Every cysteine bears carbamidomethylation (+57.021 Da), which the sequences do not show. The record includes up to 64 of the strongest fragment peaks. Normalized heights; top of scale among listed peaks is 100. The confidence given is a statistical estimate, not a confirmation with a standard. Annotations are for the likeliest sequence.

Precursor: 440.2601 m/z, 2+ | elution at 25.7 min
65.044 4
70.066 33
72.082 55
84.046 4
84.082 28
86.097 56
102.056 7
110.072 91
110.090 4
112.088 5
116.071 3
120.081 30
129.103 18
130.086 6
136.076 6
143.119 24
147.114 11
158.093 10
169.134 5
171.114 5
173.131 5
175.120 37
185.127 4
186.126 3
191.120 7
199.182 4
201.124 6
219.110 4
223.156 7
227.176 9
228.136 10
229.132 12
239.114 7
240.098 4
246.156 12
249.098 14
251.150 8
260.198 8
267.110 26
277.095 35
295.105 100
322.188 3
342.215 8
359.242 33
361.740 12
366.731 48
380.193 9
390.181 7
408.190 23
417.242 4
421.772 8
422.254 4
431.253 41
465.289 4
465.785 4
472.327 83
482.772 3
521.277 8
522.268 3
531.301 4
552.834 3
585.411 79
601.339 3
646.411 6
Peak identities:
* 175.12 = y1
* 246.16 = y2
* 359.24 = y3
* 472.33 = y4
* 585.41 = y5
* 361.74 = y6++
* 295.11 = b2
* 408.19 = b3
* 521.28 = b4
* 158.09 = y1-NH3
* 229.13 = y2-NH3
* 342.22 = y3-NH3
* 277.10 = b2-H2O
* 390.18 = b3-H2O
* 267.11 = a2
* 380.19 = a3
* 431.25 = parent-H2O++
* 199.18 = internal-LL-CO
* 223.16 = internal-HL-CO
* 227.18 = internal-LL
* 251.15 = internal-HL
* 84.05 = imm(E-H2O)
* 86.10 = imm(L/I)
* 102.06 = imm(E)
* 110.07 = imm(H)
* 112.09 = imm(R-NH3)
Ranking:
1. [Formyl]-EHLLLAR, probability 85%
Monoisotopic mass: 878.4974 Da | Mass error: +9.4 ppm | Cleavages seen: 6 of 6 | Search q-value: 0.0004 | From protein: Elongation factor Tu, mitochondrial (TUFM, P49411) | Location: 166-172 | Order taken from the database: none

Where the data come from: Material from Homo sapiens was analysed. Recorded for this sample: material: kidney biopsy, formalin-fixed paraffin-embedded; clinical group: focal segmental glomerulosclerosis (children). Protease for the digest: trypsin. The mass spectrometer used was Q Exactive HF, with HCD as the fragmentation method.